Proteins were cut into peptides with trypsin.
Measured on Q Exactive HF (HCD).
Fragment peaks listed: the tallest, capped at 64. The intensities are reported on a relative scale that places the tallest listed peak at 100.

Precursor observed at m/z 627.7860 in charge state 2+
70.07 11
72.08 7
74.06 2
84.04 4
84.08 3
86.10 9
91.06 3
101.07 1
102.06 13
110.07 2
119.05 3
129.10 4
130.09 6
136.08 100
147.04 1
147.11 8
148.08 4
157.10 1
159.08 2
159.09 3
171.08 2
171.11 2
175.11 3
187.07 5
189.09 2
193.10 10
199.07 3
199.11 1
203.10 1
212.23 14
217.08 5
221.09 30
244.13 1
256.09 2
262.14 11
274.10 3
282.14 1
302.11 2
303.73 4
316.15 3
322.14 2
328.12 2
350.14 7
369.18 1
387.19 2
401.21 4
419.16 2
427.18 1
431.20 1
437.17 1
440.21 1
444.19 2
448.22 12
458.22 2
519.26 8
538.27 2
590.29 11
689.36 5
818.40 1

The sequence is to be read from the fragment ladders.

Precursor m/z 627.7860, charge 2+, neutral mass 1253.557 Da.

y ladder as read from the C-terminus, with water plus a proton (19.018) as the base:
y1 147.11: +128.09 = K
y2 262.14: +115.03 = D
y3 448.22: +186.08 = W
y4 519.26: +71.04 = A
y5 590.29: +71.03 = A
y6 689.36: +99.07 = V
y7 818.40: +129.04 = E
Subtract the last y ion from the whole peptide (MH+): 436.16 = a gap, not read here

In the b series, reading runs from the N-terminus and begins at a proton (1.007):
b2 221.09: +220.08 = tentatively G + Y, order unknown
b3 350.14: +129.05 = E
b4 437.17: +87.03 = S

Partial sequence: [gap 220.08]ESEVAAWDK.

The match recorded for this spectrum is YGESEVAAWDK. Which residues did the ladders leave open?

- YG: calculated 220.085, observed 220.08
Total: 1253.556 Da calculated, 1253.557 Da from the precursor.

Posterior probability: 99%
Peak labels: imm V at 72.08, imm E-H2O at 84.04, imm K-NH3 at 84.08, imm E at 102.06, y1-H2O at 129.10, y1-NH3 at 130.09, imm Y at 136.08, y1 at 147.11, int(GE-CO) at 159.08, imm W at 159.09, int(VA) at 171.11, int(GE) at 187.07, int(ES-CO) at 189.09, a2 at 193.10, int(ES-H2O) at 199.07, int(ES) at 217.08, b2 at 221.09, y2-H2O at 244.13, int(GES-H2O) at 256.09, y2 at 262.14, int(GES) at 274.10, int(WD) at 302.11, int(SEV) at 316.15, a3 at 322.14, b3 at 350.14, int(SEVA) at 387.19, b4-H2O at 419.16, y3-NH3 at 431.20, b4 at 437.17, int(AAWD) at 444.19, y3 at 448.22, y4 at 519.26, y5 at 590.29, y6 at 689.36, y7 at 818.40